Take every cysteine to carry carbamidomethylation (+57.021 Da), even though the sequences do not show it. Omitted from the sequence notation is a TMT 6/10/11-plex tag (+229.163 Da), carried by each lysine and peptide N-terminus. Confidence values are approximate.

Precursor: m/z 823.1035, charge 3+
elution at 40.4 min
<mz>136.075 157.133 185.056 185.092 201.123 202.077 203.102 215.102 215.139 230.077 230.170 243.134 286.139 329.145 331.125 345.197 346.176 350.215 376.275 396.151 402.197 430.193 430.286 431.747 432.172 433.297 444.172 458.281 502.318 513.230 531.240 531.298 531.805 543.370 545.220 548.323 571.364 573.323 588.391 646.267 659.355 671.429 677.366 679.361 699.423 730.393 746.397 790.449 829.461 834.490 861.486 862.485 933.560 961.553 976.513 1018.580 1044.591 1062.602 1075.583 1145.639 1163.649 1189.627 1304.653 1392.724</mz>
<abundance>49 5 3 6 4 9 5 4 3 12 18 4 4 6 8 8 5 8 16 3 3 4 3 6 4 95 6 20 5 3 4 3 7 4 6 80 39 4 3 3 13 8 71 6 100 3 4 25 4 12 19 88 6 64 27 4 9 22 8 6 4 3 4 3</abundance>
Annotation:
ion	m/z
b4	699.423
y2	433.297
b5	862.485
y3	548.323
y4	677.366
b6	961.553
imm. Y	136.075
b3	571.364
y7	976.513
y5	790.449
b7	1062.602
b2	458.281
y6	861.486
cleaved tag	230.170
y1	376.275
y4-H2O	659.355
int(N[Deamidated]N)	230.077
a5	834.490
b7-H2O	1044.591
int(TN[Deamidated]N)	331.125
b1	345.197
y8	1075.583
a4	671.429
int(TT-H2O)	185.092
int(N[Deamidated]NVD)	444.172
b8-H2O	1145.639
a6	933.560
int(N[Deamidated]NV)	329.145
int(TT)	203.102
int(TTN[Deamidated]N)	432.172
b8	1163.649
int(VDA)	286.139
y10	1304.653
int(VT)	201.123
int(VD)	215.102
int(LE)	243.134
int(TN[Deamidated]NV)	430.193
a3	543.370
a2	430.286
y3-NH3	531.298
b10	1392.724
y9	1189.627
int(LE-CO)	215.139
Proposed peptide: DLLQYVTTN[Deamidated]NVDALEN[Deamidated]GK [moderate] or DLLQYVTTNN[Deamidated]VDALEN[Deamidated]GK [very low]
These differ only in where the modification sits.
Precursor neutral mass: 2466.289 Da

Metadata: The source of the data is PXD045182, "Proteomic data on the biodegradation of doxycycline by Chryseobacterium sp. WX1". The biological material was derived from Chryseobacterium sp. P567. A doxycycline-degrading bacterium, Chryseobacterium sp. WX1, was studied to understand the molecular basis of doxycycline degradation. Cells were grown in triplicate in degradation medium with or without doxycycline (50 mg/L) for 24 h, and proteomes were compared by TMT-labelled quantitative proteomics, with the pooled TMT sample fractionated into 14 runs. Sample conditions: strain: WX1; material: cells; time: 24 h; medium: doxycycline degradation medium. Proteolytic enzyme: trypsin. Acquired on Orbitrap Exploris 480 with HCD.